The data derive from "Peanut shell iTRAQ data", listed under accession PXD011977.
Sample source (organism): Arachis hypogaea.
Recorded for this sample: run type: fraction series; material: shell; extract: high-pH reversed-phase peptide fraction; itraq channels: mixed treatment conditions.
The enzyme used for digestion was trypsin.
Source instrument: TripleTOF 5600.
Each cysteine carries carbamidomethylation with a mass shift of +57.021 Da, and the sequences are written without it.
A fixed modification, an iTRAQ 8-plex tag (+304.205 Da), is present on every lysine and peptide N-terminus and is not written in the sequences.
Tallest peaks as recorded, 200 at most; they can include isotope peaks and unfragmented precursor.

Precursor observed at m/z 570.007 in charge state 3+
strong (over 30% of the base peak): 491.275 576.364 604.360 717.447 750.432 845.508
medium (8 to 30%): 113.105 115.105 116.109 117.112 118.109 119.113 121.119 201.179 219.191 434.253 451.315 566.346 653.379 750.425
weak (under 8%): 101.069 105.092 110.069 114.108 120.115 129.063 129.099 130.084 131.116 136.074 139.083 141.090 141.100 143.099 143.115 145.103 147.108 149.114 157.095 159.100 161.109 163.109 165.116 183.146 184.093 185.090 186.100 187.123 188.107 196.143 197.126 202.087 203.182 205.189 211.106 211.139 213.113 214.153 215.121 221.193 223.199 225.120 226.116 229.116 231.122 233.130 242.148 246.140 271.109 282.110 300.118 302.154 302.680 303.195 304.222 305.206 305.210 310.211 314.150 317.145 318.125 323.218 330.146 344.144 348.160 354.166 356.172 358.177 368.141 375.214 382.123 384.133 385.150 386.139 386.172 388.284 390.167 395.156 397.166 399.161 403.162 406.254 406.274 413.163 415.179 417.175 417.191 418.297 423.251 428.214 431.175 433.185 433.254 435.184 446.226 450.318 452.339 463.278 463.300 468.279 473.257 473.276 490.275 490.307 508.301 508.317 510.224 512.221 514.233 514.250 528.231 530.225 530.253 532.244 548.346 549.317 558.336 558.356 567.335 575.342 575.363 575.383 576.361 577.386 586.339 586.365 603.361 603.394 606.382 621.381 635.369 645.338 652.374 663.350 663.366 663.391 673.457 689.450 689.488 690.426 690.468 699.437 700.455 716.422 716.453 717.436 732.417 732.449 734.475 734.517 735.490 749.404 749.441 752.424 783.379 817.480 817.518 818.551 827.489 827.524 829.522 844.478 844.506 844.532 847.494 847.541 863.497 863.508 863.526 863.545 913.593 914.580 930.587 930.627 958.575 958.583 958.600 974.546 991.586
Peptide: EGLLQLPSDK (secure, 99%)
Chemical formula: C62[13C]14H130N18[15N]2O23
Calculated monoisotopic mass: 1707.0028 Da
Explained intensity: 69%
Backbone bonds with an ion: 9 of 9
Observed mass: 1706.999 Da
Residues whose order the peaks leave open: none
Fragment assignments: 604.36 b3, 491.28 b2, 750.43 y4, 845.51 b5, 717.45 b4, 576.36 a3, 121.12 tag reporter, 434.25 b1, 653.38 y3, 451.32 y1, 119.11 tag reporter, 116.11 tag reporter, 566.35 y2, 115.11 tag reporter, 118.11 tag reporter, 117.11 tag reporter, 113.11 tag reporter, 114.11 tag reporter, 242.15 int. LQ, 689.45 a4, 732.42 y4-H2O, 300.12 int. PSD, 214.15 int. LQ-CO, 635.37 y3-H2O, 282.11 int. PSD-H2O, 406.25 a1, 863.53 y5, 463.28 a2, 586.34 b3-H2O, 958.58 b6, 473.28 b2-H2O, 699.44 b4-H2O, 827.49 b5-H2O, 120.12 tag reporter, 423.25 y5-H2O(2+), 549.32 y2-NH3, 991.59 y6, 548.35 y2-H2O, 974.55 y6-NH3